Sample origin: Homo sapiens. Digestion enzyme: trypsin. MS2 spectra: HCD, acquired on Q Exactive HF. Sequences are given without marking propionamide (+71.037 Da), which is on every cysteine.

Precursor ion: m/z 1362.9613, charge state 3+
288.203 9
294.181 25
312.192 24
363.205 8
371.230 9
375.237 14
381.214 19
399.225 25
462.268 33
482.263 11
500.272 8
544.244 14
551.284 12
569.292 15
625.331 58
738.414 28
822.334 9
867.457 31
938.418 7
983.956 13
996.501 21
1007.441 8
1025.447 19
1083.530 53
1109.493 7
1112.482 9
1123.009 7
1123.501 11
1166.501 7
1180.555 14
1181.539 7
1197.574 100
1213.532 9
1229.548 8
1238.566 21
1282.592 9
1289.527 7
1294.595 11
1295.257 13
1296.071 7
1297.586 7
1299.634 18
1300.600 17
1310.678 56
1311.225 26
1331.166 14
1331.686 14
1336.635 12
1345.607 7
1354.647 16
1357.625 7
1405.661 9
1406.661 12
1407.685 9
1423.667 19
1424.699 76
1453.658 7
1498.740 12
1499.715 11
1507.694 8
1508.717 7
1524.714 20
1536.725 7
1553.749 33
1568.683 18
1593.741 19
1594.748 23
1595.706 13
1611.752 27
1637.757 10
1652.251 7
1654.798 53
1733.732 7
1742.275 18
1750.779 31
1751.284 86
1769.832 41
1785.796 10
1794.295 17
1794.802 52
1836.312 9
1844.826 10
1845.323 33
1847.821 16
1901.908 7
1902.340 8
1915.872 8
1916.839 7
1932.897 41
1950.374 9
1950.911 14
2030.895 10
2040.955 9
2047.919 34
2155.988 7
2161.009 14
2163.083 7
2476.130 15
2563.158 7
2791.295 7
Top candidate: TSPLTSPTNCSHGGLSPSMLDYDTENLNSEEIYSSLR (99%)
Modified residues: only the fixed ones
Calculated monoisotopic mass: 4085.8470 Da
Intensity explained: 73%
Bond coverage: 24 of 36
Stretches of unproven order: T1-L4, P7-C10, S11-H12, G13-L15, P17-M19, L36-R37
Peaks accounted for: y2 +LR 288.203; y3 +S 375.237; y4 +S 462.268; y5 +Y 625.331; y6 +I 738.414; y7 +E 867.457; y8 +E 996.501; y9 +S 1083.530; y10 +N 1197.574; y11 +L 1310.678; y12 +N 1424.699; y13 +E 1553.749; y14 +T 1654.798; y15 +D 1769.832; y16 +Y 1932.897; y17 +D 2047.919; y18 +L 2161.009; y21 +PSM 2476.130; y21^2 1238.566; y22 +S 2563.158; y27^2 1507.694; y31^2 1750.779; y32^2 +S 1794.295; y33^2 +T 1844.826; b4 399.225; b5 +T 500.272; b12 1297.586; b15 +GGL 1524.714; b16 +S 1611.752; y10-17 1180.555; y12-17 1407.685; y13-17 1536.725; y14-17 1637.757; y16-17 1915.872; y17-17 2030.895; y20-17^2 1181.539; y21-18^2 1229.548; y31-17^2 1742.275; y32-17^2 1785.796; y33-17^2 1836.312; b4-18 381.214; b5-18 482.263; b6-18 569.292; b16-18 1593.741; b34-18^2 1847.821; a4 371.230; int PLT-18 294.181; int PLT 312.192; int PSMLD 544.244; b16-18 13C 1594.748; y31^2 13C 1751.284; y32^2 13C 1794.802; y33^2 13C 1845.323